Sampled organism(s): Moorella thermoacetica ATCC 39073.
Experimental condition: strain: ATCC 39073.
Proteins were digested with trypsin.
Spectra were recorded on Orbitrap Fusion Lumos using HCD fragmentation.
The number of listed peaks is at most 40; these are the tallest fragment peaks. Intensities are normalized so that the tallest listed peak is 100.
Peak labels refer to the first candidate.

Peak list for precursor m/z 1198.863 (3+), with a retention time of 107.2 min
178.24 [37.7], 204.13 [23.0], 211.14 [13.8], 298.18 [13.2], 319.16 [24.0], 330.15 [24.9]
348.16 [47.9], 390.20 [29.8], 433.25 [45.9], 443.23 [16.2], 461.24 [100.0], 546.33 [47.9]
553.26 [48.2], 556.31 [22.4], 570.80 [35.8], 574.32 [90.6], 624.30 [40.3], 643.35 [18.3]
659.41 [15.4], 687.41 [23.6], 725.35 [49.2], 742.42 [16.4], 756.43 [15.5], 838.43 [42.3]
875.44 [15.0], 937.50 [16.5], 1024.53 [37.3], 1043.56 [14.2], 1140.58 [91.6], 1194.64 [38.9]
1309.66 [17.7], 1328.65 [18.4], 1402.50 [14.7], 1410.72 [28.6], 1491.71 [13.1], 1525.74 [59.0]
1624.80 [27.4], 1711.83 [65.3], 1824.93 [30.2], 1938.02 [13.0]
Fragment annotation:
  443.23 y4-NH3
  556.31 y5-NH3
  570.80 y12^2+
  875.44 y9
  1140.58 y12
  1328.65 y14
  1402.50 b13
  1491.71 y15
Top hit: AAGDEEAHMMDEDFLQALEYGMPPAGGMGIGIDR 0.60; else other 0.40
Neutral mass: 3593.567 Da
Looks chimeric with: IPSYLLSVDTDGLSVLTAYADGK [z=2] - y2 204.13, b2 211.14, b3 298.18, y3 319.16, y4 390.20, b4 461.24, y5 553.26, b5 574.32, y6 624.30, b6 687.41, y7 725.35, y8 838.43, y9 937.50, y10 1024.53, y12 1194.64, y13 1309.66, y14 1410.72, y15 1525.74, y17 1711.83, y18 1824.93